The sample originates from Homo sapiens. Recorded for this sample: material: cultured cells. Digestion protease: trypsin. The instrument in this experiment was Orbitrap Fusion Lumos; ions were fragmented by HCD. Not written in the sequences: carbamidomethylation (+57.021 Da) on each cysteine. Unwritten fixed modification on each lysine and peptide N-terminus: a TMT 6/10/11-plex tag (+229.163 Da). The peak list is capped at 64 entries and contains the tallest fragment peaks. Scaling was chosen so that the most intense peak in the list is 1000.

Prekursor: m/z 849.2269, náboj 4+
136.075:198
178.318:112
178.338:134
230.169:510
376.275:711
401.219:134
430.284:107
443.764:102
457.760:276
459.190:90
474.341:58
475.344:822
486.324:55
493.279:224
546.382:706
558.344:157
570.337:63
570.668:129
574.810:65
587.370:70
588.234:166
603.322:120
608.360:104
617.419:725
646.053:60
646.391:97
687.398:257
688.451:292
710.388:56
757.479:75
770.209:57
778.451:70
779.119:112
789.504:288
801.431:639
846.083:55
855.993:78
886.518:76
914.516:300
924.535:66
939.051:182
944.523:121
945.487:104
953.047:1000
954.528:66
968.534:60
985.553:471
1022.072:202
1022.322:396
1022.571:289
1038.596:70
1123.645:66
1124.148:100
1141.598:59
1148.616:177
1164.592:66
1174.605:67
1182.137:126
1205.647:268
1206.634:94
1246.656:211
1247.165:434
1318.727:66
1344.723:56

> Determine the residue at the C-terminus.
K, lysine.

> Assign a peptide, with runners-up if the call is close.
SLQENIAYGLTQKPTMEEITAAAVK [0.99]

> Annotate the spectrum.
{"Y immonium": 136.075, "tag ion": 230.169, "y1": 376.275, "b2": 430.284, "PTME internal": 459.190, "y2": 475.344, "QK internal": 486.324, "y3": 546.382, "b3": 558.344, "TQK internal": 587.370, "PTMEE internal": 588.234, "y4": 617.419, "y5": 688.451, "y6": 789.504, "b5": 801.431, "a6": 886.518, "b6": 914.516, "b13 2+": 953.047, "b7-NH3": 968.534, "b7": 985.553, "y15 2+": 1038.596, "y17 2+": 1123.645, "y17 2+ isotope": 1124.148, "b8": 1148.616, "b17 2+": 1182.137, "b9": 1205.647, "b18 2+": 1246.656, "b18 2+ isotope": 1247.165, "b10": 1318.727, "b20-H2O 2+": 1344.723}